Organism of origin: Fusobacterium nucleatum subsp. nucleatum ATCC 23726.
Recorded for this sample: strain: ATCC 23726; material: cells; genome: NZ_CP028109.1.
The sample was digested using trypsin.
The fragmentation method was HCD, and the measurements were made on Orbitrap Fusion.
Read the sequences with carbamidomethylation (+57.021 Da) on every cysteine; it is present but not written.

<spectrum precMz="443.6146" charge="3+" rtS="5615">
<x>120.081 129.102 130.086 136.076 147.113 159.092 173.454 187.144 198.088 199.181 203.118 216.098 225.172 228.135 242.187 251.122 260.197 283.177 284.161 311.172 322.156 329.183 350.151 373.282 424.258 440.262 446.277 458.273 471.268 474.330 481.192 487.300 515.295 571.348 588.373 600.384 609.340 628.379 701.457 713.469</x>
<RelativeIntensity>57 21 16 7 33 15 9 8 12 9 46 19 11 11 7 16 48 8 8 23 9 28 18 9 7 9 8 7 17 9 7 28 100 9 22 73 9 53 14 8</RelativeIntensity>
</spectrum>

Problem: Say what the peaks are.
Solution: 147.11 -> y1 +K; 260.20 -> y2 +L; 373.28 -> y3 +I; 187.14 -> y3 2+; 474.33 -> y4 +T; 588.37 -> y5 +N; 701.46 -> y6 +L; 458.27 -> b4; 515.30 -> b5 +G; 628.38 -> b6 +L; 129.10 -> y1-H2O; 130.09 -> y1-NH3; 242.19 -> y2-H2O; 571.35 -> y5-NH3; 440.26 -> b4-H2O; 487.30 -> a5; 600.38 -> a6; 198.09 -> internal-NT-H2O; 216.10 -> internal-NT; 228.14 -> internal-LN; 311.17 -> internal-LNT-H2O; 329.18 -> internal-LNT

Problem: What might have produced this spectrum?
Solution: RISTGLLNTILK
Estimated confidence: 0.99
Runners-up: none

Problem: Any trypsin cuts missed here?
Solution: The enzyme failed to cut after R1, giving a count of 1.